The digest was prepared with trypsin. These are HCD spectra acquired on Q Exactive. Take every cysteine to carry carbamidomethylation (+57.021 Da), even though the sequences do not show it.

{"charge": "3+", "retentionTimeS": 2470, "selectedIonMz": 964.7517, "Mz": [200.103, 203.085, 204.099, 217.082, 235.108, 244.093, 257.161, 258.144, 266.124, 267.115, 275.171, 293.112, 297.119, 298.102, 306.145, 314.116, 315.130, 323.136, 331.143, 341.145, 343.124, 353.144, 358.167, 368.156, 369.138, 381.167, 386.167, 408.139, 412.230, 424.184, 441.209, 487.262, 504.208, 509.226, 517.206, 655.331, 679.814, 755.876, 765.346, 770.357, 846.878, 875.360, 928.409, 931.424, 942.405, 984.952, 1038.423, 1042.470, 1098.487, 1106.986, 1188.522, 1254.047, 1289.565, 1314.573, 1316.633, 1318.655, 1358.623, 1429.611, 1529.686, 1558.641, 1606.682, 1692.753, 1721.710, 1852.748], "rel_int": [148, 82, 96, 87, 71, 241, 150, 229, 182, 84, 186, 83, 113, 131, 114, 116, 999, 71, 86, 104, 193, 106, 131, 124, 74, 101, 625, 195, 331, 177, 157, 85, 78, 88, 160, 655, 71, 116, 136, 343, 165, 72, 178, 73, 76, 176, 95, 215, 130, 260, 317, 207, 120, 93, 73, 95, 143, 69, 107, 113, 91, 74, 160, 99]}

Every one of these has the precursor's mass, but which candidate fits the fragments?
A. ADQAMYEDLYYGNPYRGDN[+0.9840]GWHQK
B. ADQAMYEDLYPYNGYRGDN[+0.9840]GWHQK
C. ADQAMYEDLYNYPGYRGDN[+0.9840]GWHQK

A, namely ADQAMYEDLYYGNPYRGDN[+0.9840]GWHQK. A count of matched b and y ions gives 21 for A, 18 for B and 18 for C.

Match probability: 98%
Matched peaks:
m/z 200.103: QA internal
m/z 203.085: AM internal
m/z 244.093: DQ internal
m/z 257.161: y(2)-H2O
m/z 258.144: y(2)-NH3
m/z 266.124: HQ internal
m/z 275.171: y(2)
m/z 293.112: YE internal
m/z 297.119: b(3)-H2O
m/z 298.102: b(3)-NH3
m/z 315.130: b(3)
m/z 331.143: QAM internal
m/z 368.156: b(4)-H2O
m/z 369.138: b(4)-NH3
m/z 381.167: GWH internal
m/z 386.167: b(4)
m/z 408.139: YED internal
m/z 412.230: y(3)
m/z 509.226: GWHQ internal
m/z 517.206: b(5)
m/z 655.331: y(5)
m/z 679.814: y(11)++
m/z 765.346: y(13)++
m/z 770.357: y(6)
m/z 846.878: y(14)++
m/z 928.409: y(15)++
m/z 942.405: y(8)
m/z 984.952: y(16)++
m/z 1042.470: y(17)++
m/z 1106.986: y(18)++
m/z 1188.522: y(19)++
m/z 1254.047: y(20)++
m/z 1289.565: y(21)++
m/z 1358.623: y(11)
m/z 1529.686: y(13)
m/z 1692.753: y(14)